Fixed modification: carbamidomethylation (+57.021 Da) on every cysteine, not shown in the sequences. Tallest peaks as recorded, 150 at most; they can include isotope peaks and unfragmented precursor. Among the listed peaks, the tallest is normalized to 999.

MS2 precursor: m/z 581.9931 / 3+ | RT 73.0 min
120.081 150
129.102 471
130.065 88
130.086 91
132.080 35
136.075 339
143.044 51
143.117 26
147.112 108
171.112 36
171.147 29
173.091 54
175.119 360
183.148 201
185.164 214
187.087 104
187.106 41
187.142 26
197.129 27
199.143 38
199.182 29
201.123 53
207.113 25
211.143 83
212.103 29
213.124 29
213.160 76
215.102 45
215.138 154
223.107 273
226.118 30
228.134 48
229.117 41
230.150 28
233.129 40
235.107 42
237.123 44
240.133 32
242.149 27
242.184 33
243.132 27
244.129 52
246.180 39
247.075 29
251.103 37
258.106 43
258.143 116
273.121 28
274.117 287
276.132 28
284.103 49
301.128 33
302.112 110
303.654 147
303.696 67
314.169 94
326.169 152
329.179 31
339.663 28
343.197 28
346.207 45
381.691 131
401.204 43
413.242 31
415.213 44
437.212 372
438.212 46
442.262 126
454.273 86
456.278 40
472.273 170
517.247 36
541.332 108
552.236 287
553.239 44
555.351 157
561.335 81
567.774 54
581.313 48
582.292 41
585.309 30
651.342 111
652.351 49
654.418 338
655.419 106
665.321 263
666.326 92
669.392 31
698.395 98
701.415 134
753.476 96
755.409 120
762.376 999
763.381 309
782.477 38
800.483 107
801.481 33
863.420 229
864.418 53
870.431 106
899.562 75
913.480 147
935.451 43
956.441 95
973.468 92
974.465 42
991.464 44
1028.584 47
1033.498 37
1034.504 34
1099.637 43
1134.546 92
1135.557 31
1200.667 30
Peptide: VLKDVVVQTPLDFDR
Match confidence: confident
Modifications: none
Error: +0.4 ppm
Explained intensity: 44%
Bond coverage: 11 of 14
Protein match: L-threonine dehydratase (ilvA, A0AAX1K1M0)
Taxon: Streptococcus mutans
Measured neutral mass: 1742.957 Da
Marked peaks: imm F 120.081, y1 175.119, a2 185.164, b2 213.160, y2-NH3 273.121, internal-DVV 314.169, internal-PLD 326.169, internal-VQT 329.179, internal-KDV 343.197, y6++ 381.691, y3 437.212, y3 13C 438.212, internal-KDVV 442.262, b4 456.278, y4 552.236, y4 13C 553.239, b5 555.351, b6 654.418, b6 13C 655.419, y5 665.321, y5 13C 666.326, b7 753.476, y6 762.376, y6 13C 763.381, y7 863.420, y7 13C 864.418, y8-H2O 973.468, y8-H2O 13C 974.465, y8 991.464
Probable co-eluting peptide: DWEITAEVVTKPEVK, 3+, precursor 581.98. Ions: y1 147.112, y2 246.180, b2 302.112, y4 472.273, y6 701.415, y7 800.483, y10 1099.637

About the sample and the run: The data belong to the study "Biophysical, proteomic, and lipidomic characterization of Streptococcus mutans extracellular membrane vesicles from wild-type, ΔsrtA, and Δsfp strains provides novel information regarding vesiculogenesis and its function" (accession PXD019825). Sample source (organism): Streptococcus mutans serotype C. Conditions of this sample: material: cytoplasmic membrane; medium: Terleckyj defined medium; genotype: wild type. Protein cleavage by trypsin. Spectrometer: Q Exactive HF.